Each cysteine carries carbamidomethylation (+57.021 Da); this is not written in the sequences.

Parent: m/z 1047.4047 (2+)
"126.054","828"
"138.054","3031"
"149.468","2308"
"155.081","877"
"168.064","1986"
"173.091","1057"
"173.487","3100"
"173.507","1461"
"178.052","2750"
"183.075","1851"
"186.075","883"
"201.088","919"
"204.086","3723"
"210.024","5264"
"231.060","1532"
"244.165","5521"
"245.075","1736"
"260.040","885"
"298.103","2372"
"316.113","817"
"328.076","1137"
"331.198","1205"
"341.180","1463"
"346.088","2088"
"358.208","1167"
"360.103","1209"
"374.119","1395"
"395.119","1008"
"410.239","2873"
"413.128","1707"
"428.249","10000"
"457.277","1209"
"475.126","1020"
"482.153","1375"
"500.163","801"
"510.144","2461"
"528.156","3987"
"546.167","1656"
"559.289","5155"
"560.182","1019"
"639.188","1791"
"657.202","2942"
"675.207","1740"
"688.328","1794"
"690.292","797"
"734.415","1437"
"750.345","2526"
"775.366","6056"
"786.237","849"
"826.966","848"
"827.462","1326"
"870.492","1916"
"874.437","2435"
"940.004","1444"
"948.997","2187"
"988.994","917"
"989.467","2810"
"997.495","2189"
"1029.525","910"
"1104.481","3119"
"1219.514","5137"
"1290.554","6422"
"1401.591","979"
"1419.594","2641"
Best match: EADDDEEADDDVSEMPSPK (confident)
PTMs: none | Molecular formula: C82H124N20O42S | Precursor error: +2.2 ppm | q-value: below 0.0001 | Species: Mus musculus | Residues whose order the peaks leave open: E1-A2, P18-K19
Explained peaks:
"126.054","828" [none]
"138.054","3031" [none]
"149.468","2308" [none]
"155.081","877" [none]
"168.064","1986" [none]
"173.091","1057" [a2]
"173.487","3100" [none]
"173.507","1461" [none]
"178.052","2750" [none]
"183.075","1851" [b2-H2O]
"186.075","883" [none]
"201.088","919" [b2]
"204.086","3723" [none]
"210.024","5264" [none]
"231.060","1532" [int DD]
"244.165","5521" [y2]
"245.075","1736" [int DE]
"260.040","885" [none]
"298.103","2372" [b3-H2O]
"316.113","817" [b3]
"328.076","1137" [none]
"331.198","1205" [y3]
"341.180","1463" [none]
"346.088","2088" [int DDD]
"358.208","1167" [none]
"360.103","1209" [int DDE]
"374.119","1395" [int DEE]
"395.119","1008" [none]
"410.239","2873" [y4-H2O]
"413.128","1707" [b4-H2O]
"428.249","10000" [y4]
"457.277","1209" [none]
"475.126","1020" [none]
"482.153","1375" [none]
"500.163","801" [none]
"510.144","2461" [none]
"528.156","3987" [b5-H2O]
"546.167","1656" [b5]
"559.289","5155" [y5]
"560.182","1019" [none]
"639.188","1791" [none]
"657.202","2942" [b6-H2O]
"675.207","1740" [b6]
"688.328","1794" [y6]
"690.292","797" [none]
"734.415","1437" [none]
"750.345","2526" [none]
"775.366","6056" [y7]
"786.237","849" [b7-H2O]
"826.966","848" [none]
"827.462","1326" [none]
"870.492","1916" [none]
"874.437","2435" [y8]
"940.004","1444" [none]
"948.997","2187" [none]
"988.994","917" [none]
"989.467","2810" [y9]
"997.495","2189" [none]
"1029.525","910" [none]
"1104.481","3119" [y10]
"1219.514","5137" [y11]
"1290.554","6422" [y12]
"1401.591","979" [y13-H2O]
"1419.594","2641" [y13]

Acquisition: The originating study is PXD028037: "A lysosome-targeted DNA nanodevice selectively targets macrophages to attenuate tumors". The sample was obtained from Mus musculus. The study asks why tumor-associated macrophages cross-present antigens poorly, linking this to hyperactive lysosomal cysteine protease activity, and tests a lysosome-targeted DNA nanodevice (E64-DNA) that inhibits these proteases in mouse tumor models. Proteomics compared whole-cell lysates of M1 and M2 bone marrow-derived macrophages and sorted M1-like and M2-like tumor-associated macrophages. Digestion was done with trypsin. Acquisition details: instrument Orbitrap Fusion Lumos, fragmentation HCD.